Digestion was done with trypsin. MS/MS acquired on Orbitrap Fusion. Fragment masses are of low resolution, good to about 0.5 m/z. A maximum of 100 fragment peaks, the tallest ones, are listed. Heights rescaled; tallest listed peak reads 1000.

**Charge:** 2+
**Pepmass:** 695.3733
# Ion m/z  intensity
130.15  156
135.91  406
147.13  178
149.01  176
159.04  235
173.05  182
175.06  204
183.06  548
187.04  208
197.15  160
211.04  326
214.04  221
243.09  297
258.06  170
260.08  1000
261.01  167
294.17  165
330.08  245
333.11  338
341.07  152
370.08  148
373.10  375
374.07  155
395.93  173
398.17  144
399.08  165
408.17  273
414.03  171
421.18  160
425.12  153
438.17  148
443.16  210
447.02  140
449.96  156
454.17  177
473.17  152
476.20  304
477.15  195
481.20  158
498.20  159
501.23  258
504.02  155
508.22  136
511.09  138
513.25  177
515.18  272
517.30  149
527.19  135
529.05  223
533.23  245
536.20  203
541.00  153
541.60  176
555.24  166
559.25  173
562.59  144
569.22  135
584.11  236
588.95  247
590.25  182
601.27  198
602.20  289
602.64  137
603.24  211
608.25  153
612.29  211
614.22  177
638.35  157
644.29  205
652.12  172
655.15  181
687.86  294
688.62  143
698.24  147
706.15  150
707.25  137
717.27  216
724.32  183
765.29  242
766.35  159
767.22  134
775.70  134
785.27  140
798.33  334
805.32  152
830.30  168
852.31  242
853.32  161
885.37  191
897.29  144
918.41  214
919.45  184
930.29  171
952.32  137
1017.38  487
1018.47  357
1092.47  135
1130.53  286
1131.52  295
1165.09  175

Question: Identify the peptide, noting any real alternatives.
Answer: MQIVNSQISIEK (confidence 99%)

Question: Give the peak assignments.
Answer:
- 147.13: y1
- 243.09: b2-NH3
- 258.06: y2-H2O
- 260.08: b2
- 373.10: b3
- 454.17: b4-H2O
- 476.20: y4
- 569.22: b5-NH3
- 717.27: y6
- 918.41: y8
- 1017.38: y9
- 1018.47: y9 iso1
- 1130.53: y10

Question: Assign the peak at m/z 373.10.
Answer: m/z 373.10, ion b3, the first 3 residues (MQI), charge 1+.

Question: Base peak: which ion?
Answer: The peak at m/z 260.08 belongs to b2, i.e. the first 2 residues (MQ), charge 1+.